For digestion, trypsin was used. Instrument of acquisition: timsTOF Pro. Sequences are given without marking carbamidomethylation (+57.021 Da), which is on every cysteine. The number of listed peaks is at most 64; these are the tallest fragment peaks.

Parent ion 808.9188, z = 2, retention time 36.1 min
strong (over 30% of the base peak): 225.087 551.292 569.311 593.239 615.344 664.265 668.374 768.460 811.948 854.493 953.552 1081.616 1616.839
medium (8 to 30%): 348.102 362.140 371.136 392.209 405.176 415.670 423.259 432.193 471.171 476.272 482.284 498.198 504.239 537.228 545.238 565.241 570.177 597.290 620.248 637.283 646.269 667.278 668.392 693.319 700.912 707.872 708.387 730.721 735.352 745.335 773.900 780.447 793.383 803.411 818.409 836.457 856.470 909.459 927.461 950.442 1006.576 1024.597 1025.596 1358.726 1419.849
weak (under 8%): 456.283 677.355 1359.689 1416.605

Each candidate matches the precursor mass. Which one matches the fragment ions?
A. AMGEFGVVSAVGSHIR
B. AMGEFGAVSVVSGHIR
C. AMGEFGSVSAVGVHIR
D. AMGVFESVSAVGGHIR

B, AMGEFGAVSVVSGHIR. Per candidate, the matched b and y ions number 6 for A, 10 for B, 4 for C and 2 for D.

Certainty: very high, 99%
Interpreted peaks: y11 (1081.616) | y8 (854.493) | y5 (569.311) | b6 (593.239) | b7 (664.265) | y9 (953.552) | y14++ (707.872) | a6 (565.241) | internal EFGA (405.176) | b8-H2O (745.335) | b4-H2O (371.136) | y10 (1024.597) | y10 M+1 (1025.596) | y6 (668.392) | y4 (482.284) | b7-H2O (646.269) | y10-H2O (1006.576)